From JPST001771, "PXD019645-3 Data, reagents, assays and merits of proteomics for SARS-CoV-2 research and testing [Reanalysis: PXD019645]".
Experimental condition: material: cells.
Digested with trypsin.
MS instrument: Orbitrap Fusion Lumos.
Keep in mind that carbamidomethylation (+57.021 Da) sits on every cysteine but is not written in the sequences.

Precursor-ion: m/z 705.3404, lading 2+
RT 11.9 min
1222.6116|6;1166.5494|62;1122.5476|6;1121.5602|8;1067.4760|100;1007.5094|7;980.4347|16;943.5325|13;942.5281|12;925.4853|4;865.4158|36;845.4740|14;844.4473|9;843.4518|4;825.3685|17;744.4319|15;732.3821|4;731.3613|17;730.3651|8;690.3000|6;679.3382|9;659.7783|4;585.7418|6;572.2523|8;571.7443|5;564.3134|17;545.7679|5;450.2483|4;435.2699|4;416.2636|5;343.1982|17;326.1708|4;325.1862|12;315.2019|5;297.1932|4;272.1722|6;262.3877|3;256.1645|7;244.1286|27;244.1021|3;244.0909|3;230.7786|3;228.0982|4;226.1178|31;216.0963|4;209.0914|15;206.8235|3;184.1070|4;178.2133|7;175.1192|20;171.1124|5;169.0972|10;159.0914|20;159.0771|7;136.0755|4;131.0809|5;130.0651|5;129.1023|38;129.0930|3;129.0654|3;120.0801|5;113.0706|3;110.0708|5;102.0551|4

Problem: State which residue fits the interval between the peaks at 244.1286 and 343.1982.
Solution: The gap is 99.0696, which matches valine (V), residue mass 99.0684.

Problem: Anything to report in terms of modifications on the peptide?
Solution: No, nothing to report.

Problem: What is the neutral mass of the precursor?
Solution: The value is 1408.666 Da, the product of (m/z − 1.00728) and 2.

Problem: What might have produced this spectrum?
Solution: DKVSDWDEFLR, probability 99%

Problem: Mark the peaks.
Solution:
102.0551 → E immonium
120.0801 → F immonium
159.0914 → W immonium
175.1192 → y1+
226.1178 → b2-H2O+
244.1286 → b2+
315.2019 → a3+
325.1862 → b3-H2O+
326.1708 → b3-NH3+
343.1982 → b3+
435.2699 → y3+
564.3134 → y4+
679.3382 → y5+
865.4158 → y6+
980.4347 → y7+
1067.4760 → y8+
1166.5494 → y9+

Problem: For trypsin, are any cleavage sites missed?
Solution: Total missed: 1 (after K2).